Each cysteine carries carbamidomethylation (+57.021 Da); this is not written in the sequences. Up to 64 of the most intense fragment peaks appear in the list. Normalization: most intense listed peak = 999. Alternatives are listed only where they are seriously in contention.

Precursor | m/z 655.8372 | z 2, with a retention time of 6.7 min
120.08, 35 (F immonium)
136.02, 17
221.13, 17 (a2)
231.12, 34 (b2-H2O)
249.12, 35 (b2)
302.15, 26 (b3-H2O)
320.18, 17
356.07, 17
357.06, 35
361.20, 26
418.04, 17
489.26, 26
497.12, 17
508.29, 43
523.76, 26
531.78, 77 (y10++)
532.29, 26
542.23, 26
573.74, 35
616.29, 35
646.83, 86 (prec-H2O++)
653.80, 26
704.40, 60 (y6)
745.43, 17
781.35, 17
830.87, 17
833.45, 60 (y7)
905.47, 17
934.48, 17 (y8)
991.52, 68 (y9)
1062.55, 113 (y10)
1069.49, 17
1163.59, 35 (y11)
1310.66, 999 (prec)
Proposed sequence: FTAGTESSNLRK, 99%
Calculated monoisotopic mass: 1309.6626 Da
Mass error: -2.1 ppm
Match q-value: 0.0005
Precursor neutral mass: 1309.660 Da
Order taken from the database: S7-K12

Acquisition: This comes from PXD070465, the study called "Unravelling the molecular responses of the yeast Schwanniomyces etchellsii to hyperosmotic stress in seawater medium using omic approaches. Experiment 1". Recorded for this sample: organism: Schwanniomyces etchellsii; strain: CECT 11406; material: yeast cells. Digestion of the proteins employed trypsin. The measurements were made on TripleTOF 6600+.